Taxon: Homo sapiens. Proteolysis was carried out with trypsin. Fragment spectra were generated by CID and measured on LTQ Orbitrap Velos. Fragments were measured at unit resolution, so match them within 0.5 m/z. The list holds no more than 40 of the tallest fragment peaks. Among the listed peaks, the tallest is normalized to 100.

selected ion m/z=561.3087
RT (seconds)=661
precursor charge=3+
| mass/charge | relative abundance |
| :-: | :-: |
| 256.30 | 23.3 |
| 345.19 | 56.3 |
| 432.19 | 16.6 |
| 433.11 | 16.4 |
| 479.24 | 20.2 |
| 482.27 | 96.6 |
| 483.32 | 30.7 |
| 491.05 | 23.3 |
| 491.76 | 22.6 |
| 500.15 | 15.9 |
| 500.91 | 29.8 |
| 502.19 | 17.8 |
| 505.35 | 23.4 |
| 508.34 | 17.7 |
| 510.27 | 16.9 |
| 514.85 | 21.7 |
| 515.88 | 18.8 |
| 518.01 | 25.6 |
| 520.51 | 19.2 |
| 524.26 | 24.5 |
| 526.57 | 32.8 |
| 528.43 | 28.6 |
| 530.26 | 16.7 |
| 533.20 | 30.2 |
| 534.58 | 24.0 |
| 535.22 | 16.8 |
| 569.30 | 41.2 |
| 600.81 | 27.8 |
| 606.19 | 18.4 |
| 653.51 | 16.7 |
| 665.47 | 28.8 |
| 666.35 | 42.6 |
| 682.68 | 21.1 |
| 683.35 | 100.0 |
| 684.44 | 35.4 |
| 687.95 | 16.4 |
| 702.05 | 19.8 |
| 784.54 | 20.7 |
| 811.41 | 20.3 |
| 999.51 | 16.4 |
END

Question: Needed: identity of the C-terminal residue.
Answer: The residue is arginine (R).

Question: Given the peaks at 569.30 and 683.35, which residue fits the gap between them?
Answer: The interval measures 114.05 and matches asparagine (N), residue mass 114.04.

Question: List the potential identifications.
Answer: K[+8.0142]K[+8.0142]EPAITSQNSPEAR[+10.0083]
Assignment confidence: 99%

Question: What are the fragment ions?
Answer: {"256.30": "y2 or b2-NH3", "482.27": "y4", "483.32": "y4 iso1", "569.30": "y5", "600.81": "b11++", "665.47": "b6-H2O", "666.35": "y6-NH3 or b6-NH3", "683.35": "y6", "684.44": "y6 iso1", "784.54": "b7", "811.41": "y7", "999.51": "y9 or b9"}

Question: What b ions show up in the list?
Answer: b7 and b11.

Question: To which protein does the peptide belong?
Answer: Transcription elongation factor A protein 1 (TCEA1, P23193), residues 90 to 104.